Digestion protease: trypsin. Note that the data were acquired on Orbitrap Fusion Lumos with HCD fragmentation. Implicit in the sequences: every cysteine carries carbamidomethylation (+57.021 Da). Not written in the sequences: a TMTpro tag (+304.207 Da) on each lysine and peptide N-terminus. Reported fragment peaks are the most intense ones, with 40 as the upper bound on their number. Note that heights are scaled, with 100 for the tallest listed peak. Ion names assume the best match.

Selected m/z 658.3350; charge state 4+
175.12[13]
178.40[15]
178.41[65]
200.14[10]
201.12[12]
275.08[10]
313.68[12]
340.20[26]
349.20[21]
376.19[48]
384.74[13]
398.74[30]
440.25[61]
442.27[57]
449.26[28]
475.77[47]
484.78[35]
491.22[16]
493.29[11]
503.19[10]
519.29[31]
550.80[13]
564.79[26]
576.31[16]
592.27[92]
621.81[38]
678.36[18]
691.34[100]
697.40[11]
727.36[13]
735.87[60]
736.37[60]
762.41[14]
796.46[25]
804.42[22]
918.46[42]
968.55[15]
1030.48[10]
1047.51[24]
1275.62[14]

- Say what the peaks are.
  y1 +R 175.12, y3 +SN 376.19, y4 +D 491.22, y5 +T 592.27, y6 +V 691.34, y7 +L 804.42, y8 +N 918.46, y9 +E 1047.51, y11 +DL 1275.62, b1 +H 442.27, b3 2+ +PS 313.68, b4 +A 697.40, b4 2+ 349.20, b5 +V 796.46, b5 2+ 398.74, b6 2+ +T 449.26, b7 +A 968.55, b7 2+ 484.78, b8 2+ +C 564.79, b9 2+ +N 621.81, b10 2+ +L 678.36, b11 2+ +D 735.87, y9-NH3 1030.48, b4-H2O 2+ 340.20, b6-H2O 2+ 440.25, b7-H2O 2+ 475.77, b11-NH3 2+ 727.36, int VT 201.12, int CN 275.08, int CNLD 503.19, b11 2+ 13C 736.37

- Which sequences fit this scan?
  1. HPSAVTACNLDLENLVTDSNR [confident]

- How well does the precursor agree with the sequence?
  The theoretical m/z is 658.3345, which gives an error of +0.7 ppm.